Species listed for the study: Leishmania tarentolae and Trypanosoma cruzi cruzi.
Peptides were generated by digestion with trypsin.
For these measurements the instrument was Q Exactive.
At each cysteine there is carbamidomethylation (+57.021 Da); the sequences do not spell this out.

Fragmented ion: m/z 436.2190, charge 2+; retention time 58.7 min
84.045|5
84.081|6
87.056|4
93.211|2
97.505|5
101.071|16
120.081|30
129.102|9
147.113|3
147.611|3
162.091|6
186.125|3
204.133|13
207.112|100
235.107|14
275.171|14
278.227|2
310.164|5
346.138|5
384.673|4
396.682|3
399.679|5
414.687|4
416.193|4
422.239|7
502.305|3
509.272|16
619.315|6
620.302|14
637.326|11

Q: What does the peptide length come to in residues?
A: Number of residues: 8.

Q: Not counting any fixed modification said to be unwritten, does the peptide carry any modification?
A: No modifications to list.

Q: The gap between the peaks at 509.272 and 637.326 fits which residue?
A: The spacing of 128.054 matches glutamine (Q), whose residue mass is 128.059.

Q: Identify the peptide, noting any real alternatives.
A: SFQSFAGK 99%

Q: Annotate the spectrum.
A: imm(Q-NH3) at 84.045 | imm(K-NH3) at 84.081 | imm(Q) at 101.071 | imm(F) at 120.081 | y1-H2O at 129.102 | y1 at 147.113 | y2-H2O at 186.125 | y2 at 204.133 | a2 at 207.112 | b2 at 235.107 | y3 at 275.171 | y6-H2O^2 at 310.164 | b3-NH3 at 346.138 | y4 at 422.239 | y5 at 509.272 | y6-H2O at 619.315 | y6-NH3 at 620.302 | y6 at 637.326